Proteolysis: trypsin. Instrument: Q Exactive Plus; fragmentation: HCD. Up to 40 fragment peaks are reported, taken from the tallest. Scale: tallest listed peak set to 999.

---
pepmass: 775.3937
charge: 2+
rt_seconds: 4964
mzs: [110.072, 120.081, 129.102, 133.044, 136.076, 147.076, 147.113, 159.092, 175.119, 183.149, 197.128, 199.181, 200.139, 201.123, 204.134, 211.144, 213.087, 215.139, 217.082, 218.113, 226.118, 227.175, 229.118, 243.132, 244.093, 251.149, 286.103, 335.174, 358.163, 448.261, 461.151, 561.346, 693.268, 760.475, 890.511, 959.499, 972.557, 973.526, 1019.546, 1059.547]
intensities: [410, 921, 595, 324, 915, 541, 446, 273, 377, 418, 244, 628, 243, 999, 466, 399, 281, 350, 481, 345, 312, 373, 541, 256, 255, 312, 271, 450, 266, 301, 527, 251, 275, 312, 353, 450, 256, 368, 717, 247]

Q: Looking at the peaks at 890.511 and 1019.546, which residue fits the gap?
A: Peak-to-peak difference 129.035; matches glutamate (E), residue mass 129.043.

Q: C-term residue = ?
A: It is lysine (K).

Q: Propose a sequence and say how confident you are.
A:
1. SSENIETEVLLMGK: 0.99

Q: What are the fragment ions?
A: 129.102 is y1-18, 147.076 is a2, 147.113 is y1, 204.134 is y2, 286.103 is b3-18, 335.174 is y3, 448.261 is y4, 561.346 is y5, 890.511 is y8, 1019.546 is y9

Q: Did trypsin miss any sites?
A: No missed sites.